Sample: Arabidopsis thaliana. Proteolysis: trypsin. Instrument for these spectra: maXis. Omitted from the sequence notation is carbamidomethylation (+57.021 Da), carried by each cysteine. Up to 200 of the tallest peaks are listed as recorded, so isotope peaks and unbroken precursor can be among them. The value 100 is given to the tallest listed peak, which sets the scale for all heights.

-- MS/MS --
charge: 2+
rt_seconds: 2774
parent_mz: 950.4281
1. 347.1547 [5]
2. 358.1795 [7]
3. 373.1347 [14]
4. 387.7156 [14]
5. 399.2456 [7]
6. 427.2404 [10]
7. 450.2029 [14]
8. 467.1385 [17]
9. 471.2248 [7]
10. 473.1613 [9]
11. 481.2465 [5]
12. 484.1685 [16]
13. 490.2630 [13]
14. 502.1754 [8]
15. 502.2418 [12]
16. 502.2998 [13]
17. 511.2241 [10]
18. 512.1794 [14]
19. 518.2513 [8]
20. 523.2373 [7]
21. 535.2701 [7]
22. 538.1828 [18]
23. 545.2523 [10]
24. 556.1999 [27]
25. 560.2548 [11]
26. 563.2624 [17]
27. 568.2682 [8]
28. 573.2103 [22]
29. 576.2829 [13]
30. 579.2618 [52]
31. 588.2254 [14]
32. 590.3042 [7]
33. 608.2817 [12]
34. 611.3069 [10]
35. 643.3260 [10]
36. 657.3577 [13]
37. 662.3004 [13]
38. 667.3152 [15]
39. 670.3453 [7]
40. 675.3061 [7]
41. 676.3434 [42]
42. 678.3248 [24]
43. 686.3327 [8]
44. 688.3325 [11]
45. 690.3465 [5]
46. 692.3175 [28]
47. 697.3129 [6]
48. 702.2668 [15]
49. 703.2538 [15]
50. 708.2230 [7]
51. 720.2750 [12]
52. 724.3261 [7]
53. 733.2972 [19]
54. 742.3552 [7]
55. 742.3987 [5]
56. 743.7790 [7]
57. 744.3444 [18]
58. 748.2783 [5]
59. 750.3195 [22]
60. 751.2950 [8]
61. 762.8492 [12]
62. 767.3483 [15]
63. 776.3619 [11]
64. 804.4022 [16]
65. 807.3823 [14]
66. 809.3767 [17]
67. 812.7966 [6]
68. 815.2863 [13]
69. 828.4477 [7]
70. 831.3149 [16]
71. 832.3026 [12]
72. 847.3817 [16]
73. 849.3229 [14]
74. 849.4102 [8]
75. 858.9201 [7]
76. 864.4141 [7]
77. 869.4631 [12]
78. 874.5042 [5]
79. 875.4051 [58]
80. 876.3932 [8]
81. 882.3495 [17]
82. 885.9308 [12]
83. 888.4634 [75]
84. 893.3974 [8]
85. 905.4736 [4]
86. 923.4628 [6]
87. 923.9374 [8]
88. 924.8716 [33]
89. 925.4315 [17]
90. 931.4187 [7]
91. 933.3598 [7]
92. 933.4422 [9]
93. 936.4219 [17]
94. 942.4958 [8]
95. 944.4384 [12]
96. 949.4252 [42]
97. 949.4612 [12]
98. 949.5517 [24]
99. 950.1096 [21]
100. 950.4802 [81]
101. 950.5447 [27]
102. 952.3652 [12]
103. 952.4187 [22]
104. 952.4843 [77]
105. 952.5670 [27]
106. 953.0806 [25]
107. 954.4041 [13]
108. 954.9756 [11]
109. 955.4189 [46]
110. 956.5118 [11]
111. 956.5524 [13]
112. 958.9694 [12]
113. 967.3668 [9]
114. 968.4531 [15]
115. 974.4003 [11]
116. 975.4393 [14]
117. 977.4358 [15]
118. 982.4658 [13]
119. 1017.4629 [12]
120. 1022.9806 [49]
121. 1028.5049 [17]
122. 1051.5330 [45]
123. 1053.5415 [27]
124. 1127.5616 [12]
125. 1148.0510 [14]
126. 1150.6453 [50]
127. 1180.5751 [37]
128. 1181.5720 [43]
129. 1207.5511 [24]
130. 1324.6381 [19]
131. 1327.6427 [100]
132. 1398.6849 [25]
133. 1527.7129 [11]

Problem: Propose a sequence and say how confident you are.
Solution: ENEEAFEYPLVSSEEK
Probability: 99%

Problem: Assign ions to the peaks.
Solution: 373.13 -> b3 | 484.17 -> b4-H2O | 502.18 -> b4 | 573.21 -> b5 | 579.26 -> y5 | 678.32 -> y6 | 702.27 -> b6-H2O | 703.25 -> b6-NH3 | 720.28 -> b6 | 831.31 -> b7-H2O | 832.30 -> b7-NH3 | 849.32 -> b7 | 888.46 -> y8 | 1051.53 -> y9 | 1180.58 -> y10 | 1181.57 -> y10 iso1 | 1327.64 -> y11 | 1398.68 -> y12 | 1527.71 -> y13